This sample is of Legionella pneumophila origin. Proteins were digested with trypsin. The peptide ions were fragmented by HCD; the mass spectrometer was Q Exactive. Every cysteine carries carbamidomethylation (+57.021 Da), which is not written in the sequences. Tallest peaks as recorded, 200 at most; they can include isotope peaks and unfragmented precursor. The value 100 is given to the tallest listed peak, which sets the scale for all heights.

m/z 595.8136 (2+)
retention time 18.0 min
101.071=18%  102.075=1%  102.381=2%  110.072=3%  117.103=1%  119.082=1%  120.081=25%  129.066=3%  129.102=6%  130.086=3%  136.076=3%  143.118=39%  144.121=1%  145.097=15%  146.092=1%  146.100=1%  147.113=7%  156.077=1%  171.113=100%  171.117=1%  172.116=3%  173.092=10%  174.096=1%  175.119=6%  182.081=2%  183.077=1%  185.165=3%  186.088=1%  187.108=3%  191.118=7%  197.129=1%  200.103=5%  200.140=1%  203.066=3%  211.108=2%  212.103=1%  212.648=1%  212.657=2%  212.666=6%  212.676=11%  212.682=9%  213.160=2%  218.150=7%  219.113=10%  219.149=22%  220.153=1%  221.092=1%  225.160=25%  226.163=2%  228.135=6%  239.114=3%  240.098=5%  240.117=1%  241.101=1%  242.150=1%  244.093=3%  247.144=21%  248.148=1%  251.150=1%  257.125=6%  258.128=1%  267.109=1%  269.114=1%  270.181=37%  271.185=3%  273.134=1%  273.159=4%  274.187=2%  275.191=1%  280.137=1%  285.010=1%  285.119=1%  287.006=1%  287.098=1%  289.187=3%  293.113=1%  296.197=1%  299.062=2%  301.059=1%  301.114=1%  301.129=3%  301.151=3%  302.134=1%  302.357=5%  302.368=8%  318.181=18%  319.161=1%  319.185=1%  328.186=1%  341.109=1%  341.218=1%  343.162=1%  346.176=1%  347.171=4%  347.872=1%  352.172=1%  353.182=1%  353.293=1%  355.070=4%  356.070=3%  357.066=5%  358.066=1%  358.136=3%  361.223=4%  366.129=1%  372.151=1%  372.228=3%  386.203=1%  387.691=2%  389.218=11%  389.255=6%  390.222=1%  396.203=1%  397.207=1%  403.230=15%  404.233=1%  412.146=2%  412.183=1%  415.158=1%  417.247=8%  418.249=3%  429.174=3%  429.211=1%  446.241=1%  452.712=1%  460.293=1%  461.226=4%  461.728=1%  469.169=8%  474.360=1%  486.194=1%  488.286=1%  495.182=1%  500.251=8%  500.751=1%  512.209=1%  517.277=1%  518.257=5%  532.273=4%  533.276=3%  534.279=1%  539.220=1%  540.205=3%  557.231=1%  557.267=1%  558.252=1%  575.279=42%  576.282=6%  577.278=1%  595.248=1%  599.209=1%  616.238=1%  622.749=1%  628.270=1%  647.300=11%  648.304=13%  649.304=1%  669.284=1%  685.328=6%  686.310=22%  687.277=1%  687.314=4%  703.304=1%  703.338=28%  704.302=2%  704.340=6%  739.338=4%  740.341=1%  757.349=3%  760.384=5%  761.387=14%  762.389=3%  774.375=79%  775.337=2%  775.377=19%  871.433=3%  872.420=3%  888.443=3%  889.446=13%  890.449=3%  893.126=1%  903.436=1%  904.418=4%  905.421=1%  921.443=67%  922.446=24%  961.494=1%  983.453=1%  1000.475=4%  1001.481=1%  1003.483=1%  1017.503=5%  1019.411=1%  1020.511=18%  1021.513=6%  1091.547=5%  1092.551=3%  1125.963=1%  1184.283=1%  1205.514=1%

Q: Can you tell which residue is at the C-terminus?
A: It is lysine (K).

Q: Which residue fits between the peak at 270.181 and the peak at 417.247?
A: The interval measures 147.066 and matches phenylalanine (F), residue mass 147.068.

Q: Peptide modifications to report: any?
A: No, none.

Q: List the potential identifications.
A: VAVFAQGDNAAK
Est. probability: 99%

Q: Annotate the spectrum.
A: Imm-Q = 101.071 | Imm-Q M+1 = 102.075 | Imm-F = 120.081 | y1-H2O = 129.102 | y1-NH3 = 130.086 | a2 = 143.118 | a2 M+1 = 144.121 | y1 = 147.113 | b2 = 171.113 | b2 M+1 = 172.116 | int. QG = 186.088 | int. FA-CO = 191.118 | int. AQ = 200.103 | y2-H2O = 200.140 | y2 = 218.150 | int. FA = 219.113 | int. VF-CO = 219.149 | int. VF-CO M+1 = 220.153 | int. VF = 247.144 | int. VF M+1 = 248.148 | int. AQG = 257.125 | int. AQG M+1 = 258.128 | b3 = 270.181 | b3 M+1 = 271.185 | int. GDN = 287.098 | y3 = 289.187 | int. QGD = 301.114 | int. AVF = 318.181 | int. AVF M+1 = 319.185 | int. FAQ = 347.171 | y7 2+ = 352.172 | int. GDNA = 358.136 | int. AQGD = 372.151 | y4-NH3 = 386.203 | y8 2+ = 387.691 | int. AVFA = 389.218 | a4 = 389.255 | int. AVFA M+1 = 390.222 | y4 = 403.230 | y4 M+1 = 404.233 | int. QGDN = 415.158 | b4 = 417.247 | b4 M+1 = 418.249 | int. VFAQ = 446.241 | y9-NH3 2+ = 452.712 | a5 = 460.293 | y9 2+ = 461.226 | y9 2+ M+1 = 461.728 | b5 = 488.286 | y5-H2O = 500.251 | y5 = 518.257 | y6-H2O = 557.267 | y6-NH3 = 558.252 | y6 = 575.279 | y6 M+1 = 576.282 | y7-H2O = 685.328 | y7-NH3 = 686.310 | y7-NH3 M+1 = 687.314 | y7 = 703.338 | y7 M+1 = 704.340 | y8-NH3 = 757.349 | y8 = 774.375 | y8 M+1 = 775.377 | y9-H2O = 903.436 | y9-NH3 = 904.418 | y9-NH3 M+1 = 905.421 | y9 = 921.443 | y9 M+1 = 922.446 | y10-NH3 = 1003.483 | y10 = 1020.511 | y10 M+1 = 1021.513 | y11 = 1091.547 | y11 M+1 = 1092.551

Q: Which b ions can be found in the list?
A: b2, b3, b4 and b5.

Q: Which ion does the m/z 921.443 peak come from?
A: The peak at m/z 921.443 belongs to y9, i.e. the last 9 residues (FAQGDNAAK), charge 1+.

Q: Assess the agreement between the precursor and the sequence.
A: Computed m/z 595.8118, giving +2.9 ppm error.

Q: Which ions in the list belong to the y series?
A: y1, y2, y3, y4, y5, y6, y7, y8, y9, y10 and y11.